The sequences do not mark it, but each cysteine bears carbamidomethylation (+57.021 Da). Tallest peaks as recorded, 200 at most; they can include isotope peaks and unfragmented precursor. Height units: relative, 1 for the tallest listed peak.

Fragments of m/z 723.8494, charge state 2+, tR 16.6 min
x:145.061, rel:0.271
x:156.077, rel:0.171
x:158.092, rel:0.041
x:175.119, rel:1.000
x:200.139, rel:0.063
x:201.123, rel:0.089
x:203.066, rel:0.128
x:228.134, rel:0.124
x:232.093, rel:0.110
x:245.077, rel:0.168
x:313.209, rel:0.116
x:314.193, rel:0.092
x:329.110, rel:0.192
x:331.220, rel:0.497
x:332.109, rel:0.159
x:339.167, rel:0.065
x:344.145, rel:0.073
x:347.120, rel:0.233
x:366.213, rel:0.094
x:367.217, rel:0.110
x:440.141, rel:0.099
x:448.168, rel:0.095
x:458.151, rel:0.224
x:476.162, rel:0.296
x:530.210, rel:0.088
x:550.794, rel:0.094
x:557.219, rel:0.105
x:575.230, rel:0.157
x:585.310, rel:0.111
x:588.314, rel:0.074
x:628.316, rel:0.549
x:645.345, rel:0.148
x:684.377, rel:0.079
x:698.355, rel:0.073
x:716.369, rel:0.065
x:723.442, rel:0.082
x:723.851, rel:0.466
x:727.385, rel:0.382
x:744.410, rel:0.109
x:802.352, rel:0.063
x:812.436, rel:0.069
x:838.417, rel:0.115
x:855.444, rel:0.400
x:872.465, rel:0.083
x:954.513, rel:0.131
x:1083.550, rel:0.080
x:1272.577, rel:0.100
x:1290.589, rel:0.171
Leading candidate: SGSDEVQVGQERR
Reliability: near certain, 99%
Elemental formula: C56H95N21O24
Error: -1.1 ppm
Explained intensity: 81%
Bond coverage: 9 of 12
From protein: Complement C3 (C3, A0A9L0RG95)
Taxon: Equus caballus
Neutral mass: 1445.684 Da
Stretches of unproven order: S1-G2, G9-E11
Fragment annotation:
- y1, 175.119
- y2, 331.220
- y5, 645.345
- y6, 744.410
- y7, 872.465
- y9^2+, 550.794
- b2, 145.061
- b3, 232.093
- b4, 347.120
- b5, 476.162
- b6, 575.230
- b8, 802.352
- b12, 1272.577
- y1-NH3, 158.092
- y2-H2O, 313.209
- y2-NH3, 314.193
- y5-NH3, 628.316
- y6-NH3, 727.385
- y7-NH3, 855.444
- y8-NH3, 954.513
- y9-NH3, 1083.550
- b4-H2O, 329.110
- b5-H2O, 458.151
- b6-H2O, 557.219
- a5, 448.168
- precursor^2+, 723.851
- int VQ-CO, 200.139
- int SD, 203.066
- int VQ, 228.134
- int DE, 245.077
- int SDE, 332.109
- int DEV, 344.145

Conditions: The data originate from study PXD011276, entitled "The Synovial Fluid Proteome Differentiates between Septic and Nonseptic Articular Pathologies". Sample organism: Equus caballus. Synovial fluid treated with hyaluronidase, low-abundance proteins enriched with ProteoMiner beads, on-bead trypsin digestion with RapiGest; nano-LC C18 2 h gradient, Q Exactive HF positive DDA top12 HCD; Progenesis QI label-free quantification. Sample details: material: synovial fluid; health: osteochondrosis; extract: ProteoMiner low-abundance protein enrichment, on-bead tryptic digest. Enzymatic digestion was performed using trypsin.